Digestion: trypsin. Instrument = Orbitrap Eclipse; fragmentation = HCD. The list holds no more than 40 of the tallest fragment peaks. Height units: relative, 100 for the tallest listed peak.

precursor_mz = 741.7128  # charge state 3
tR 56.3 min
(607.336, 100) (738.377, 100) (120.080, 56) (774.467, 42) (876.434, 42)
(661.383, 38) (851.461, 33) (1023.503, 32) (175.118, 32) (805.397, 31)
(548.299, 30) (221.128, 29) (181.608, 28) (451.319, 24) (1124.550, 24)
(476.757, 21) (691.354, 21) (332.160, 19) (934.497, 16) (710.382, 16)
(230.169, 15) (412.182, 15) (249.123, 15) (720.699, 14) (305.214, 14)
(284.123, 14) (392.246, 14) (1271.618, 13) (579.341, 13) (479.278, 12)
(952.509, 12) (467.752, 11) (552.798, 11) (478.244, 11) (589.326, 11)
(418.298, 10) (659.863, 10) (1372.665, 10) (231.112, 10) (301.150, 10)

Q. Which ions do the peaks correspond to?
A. y1 at 175.118 | y4 at 478.244 | y7 at 691.354 | y8 at 805.397 | y9 at 876.434 | y10 at 1023.503 | y11 at 1124.550 | y12 at 1271.618 | y13 at 1372.665 | b1 at 392.246 | b2 at 479.278 | b3 at 607.336 | b4 at 738.377 | b5 at 851.461 | b6 at 952.509 | y4-NH3 2+ at 231.112 | b3-H2O at 589.326 | b6-H2O at 934.497 | a3 at 579.341 | a4 at 710.382 | TF-CO internal at 221.128 | TF internal at 249.123 | immonium F at 120.080 | cleaved tag at 305.214

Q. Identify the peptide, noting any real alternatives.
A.
* [TMTpro]-SSQMITFTFANGGVATMR 99%

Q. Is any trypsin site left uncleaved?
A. There are none.

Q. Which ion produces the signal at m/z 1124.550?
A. It is y11 at m/z 1124.550: the last 11 residues (TFANGGVATMR), charge 1+.